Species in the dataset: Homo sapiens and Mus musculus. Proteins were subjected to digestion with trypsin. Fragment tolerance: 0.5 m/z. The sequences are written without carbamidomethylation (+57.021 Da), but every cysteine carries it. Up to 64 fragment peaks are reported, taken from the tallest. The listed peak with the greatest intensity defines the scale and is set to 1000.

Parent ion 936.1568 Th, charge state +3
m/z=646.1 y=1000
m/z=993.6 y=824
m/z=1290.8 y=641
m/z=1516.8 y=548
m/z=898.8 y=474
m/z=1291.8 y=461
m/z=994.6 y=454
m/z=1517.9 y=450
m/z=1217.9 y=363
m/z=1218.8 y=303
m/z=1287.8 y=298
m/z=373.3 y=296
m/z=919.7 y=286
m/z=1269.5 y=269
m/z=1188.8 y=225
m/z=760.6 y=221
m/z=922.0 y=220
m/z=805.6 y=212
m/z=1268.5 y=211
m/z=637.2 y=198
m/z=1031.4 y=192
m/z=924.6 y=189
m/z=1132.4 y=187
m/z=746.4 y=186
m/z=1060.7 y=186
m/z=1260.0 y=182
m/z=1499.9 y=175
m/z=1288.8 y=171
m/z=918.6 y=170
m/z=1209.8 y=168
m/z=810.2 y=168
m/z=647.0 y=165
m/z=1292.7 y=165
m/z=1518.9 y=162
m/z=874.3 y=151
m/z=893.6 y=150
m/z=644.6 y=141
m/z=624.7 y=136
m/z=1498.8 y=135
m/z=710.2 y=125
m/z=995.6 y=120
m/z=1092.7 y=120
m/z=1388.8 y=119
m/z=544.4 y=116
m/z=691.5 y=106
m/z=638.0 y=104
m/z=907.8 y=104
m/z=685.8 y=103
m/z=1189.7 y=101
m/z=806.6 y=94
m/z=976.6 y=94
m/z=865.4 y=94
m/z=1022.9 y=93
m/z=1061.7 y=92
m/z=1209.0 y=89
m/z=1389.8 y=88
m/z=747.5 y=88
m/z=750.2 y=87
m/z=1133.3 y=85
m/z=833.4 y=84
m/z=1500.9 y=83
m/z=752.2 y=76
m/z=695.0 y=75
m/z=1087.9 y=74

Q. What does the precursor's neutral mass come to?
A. From (m/z − 1.00728) × 3 we get 2805.449 Da.

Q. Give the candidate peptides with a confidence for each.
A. LLDFGSLSNLQVTQPTVGMNFK(+43.01)TPR, good

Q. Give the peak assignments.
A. 373.3 [y3] | 544.4 [y4] | 644.6 [b12++] | 646.1 [y11++] | 691.5 [y5] | 695.0 [b13++] | 710.2 [y12++] | 746.4 [b7] | 747.5 [b7 isotope] | 750.2 [b14-H2O++] | 752.2 [y13-NH3++] | 760.6 [y13++] | 805.6 [y6] | 806.6 [y6 isotope] | 810.2 [y14++] | 833.4 [b8] | 874.3 [y15++] | 898.8 [y24+++ or b17-H2O++] | 907.8 [b17++] | 976.6 [y8-NH3] | 993.6 [y8] | 994.6 [y8 isotope] | 1031.4 [y18++] | 1060.7 [b10] | 1061.7 [b10 isotope] | 1087.9 [y19++] | 1092.7 [y9] | 1132.4 [b21++] | 1188.8 [b11] | 1189.7 [b11 isotope] | 1217.9 [b22++] | 1268.5 [b23++] | 1287.8 [b12] | 1288.8 [b12 isotope] | 1290.8 [y11] | 1291.8 [y11 isotope] | 1388.8 [b13] | 1389.8 [b13 isotope] | 1498.8 [b14-H2O] | 1499.9 [b14-NH3] | 1500.9 [b14-NH3 isotope] | 1516.8 [b14] | 1517.9 [b14 isotope]

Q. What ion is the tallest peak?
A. m/z: 646.1 | Ion: y11++ | Description: the last 11 residues (PTVGMNFKTPR), charge 2+

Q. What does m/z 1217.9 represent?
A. m/z 1217.9 is assigned as b22++, that is, the first 22 residues (LLDFGSLSNLQVTQPTVGMNFK), charge 2+.